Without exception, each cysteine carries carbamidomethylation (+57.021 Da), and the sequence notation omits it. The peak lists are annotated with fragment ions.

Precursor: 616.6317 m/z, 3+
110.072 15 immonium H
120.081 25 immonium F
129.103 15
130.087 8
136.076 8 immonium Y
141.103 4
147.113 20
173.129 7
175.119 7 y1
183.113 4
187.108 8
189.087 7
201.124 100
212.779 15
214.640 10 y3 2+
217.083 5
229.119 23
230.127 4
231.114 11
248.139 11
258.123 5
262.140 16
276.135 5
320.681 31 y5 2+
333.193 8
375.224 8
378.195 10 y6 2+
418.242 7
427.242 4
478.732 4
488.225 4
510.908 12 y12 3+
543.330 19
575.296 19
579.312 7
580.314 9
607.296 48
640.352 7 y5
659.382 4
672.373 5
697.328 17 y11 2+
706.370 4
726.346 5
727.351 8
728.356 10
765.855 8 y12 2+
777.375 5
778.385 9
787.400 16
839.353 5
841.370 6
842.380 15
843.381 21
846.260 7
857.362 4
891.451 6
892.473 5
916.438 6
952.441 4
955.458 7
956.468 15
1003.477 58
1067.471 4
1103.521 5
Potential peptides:
1) FGLHYVNFDDPDRPR (confidence 0.90)
Mods: none; Calculated mass: 1846.8751 Da; Bonds covered: 6 of 14; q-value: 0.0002

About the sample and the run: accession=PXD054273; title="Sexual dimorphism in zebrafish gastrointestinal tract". Species: Danio rerio. GI tract homogenized in 1% SDS with sonication; proteins run ~2 cm into 12% SDS-PAGE, in-gel reduction, alkylation and trypsin digestion; peptides extracted with formic acid/acetonitrile; label-free LC-MS/MS on Q Exactive HF. Conditions of this sample: material: gastrointestinal tract. Digestion enzyme: trypsin. The instrument was Q Exactive HF, and the fragmentation method was HCD.